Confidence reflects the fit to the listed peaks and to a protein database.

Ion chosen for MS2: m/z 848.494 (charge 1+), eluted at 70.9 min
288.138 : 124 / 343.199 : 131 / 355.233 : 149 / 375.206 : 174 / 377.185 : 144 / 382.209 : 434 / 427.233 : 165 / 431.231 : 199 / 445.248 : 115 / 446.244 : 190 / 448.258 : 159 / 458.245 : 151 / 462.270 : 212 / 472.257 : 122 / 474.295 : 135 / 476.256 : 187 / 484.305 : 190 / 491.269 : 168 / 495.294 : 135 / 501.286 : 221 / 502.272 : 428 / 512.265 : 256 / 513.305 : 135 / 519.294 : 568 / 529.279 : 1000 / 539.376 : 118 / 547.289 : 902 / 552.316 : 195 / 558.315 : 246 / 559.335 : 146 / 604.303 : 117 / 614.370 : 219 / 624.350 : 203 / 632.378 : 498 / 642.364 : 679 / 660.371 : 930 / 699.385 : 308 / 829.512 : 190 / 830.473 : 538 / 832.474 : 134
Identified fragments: 343.199: int(GTAL) | 355.233: y4-H2O | 375.206: b4 | 377.185: int(FGTA) | 448.258: a5 | 458.245: b5-H2O | 474.295: y5 | 476.256: b5 | 513.305: y6-H2O | 519.294: a6 | 529.279: b6-H2O | 547.289: b6 | 632.378: a7 | 642.364: b7-H2O | 660.371: b7 | 699.385: b8-H2O | 830.473: prec-H2O
Candidates, best first:
1. GLFGTALGL: 0.80
2. NFLTALAV: 0.20
The evidence is split between these peptides.

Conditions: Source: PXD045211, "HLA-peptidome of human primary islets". Taxon: Homo sapiens. Sample conditions: material: pancreatic islets; clinical group: non-diabetic donor; treatment: none (untreated); extract: HLA class I-bound peptides (W6/32 immunoprecipitation). These peptides were analyzed without prior protease digestion. Acquisition was done on timsTOF SCP.